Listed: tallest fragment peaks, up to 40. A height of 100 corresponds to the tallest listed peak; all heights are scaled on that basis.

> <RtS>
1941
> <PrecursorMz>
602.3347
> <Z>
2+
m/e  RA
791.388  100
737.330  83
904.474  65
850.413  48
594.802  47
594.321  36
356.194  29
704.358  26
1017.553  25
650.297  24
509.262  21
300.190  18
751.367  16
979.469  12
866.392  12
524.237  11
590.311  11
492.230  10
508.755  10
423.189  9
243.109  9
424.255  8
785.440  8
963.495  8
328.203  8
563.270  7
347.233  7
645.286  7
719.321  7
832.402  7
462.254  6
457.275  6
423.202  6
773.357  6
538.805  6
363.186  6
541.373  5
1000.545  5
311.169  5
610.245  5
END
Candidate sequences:
- SVILSNQDSLK (99%)
Mods: none | Precursor error: +3.5 ppm | Share of listed intensity explained: 35% | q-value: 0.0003 | Measured neutral mass: 1202.655 Da | Order taken from the database: S1-V2, S9-K11
Peak identities:
y7	791.39
y8	904.47
y6	704.36
y9	1017.55
b3	300.19
y5	590.31
y3	347.23
y4	462.25
Probable second peptide in the scan: GANLLSSAEDTK/2 at m/z 603.30, with b3 243.11, b4 356.19, y3 363.19, y4 492.23, y6 650.30, y7 737.33, y8 850.41, y9 963.50

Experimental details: The specimen is from Phocaeicola dorei CL02T00C15. The sample: strain: CL02T00C15; medium: SAB+ broth. The digestion used trypsin. Instrument used: timsTOF Pro.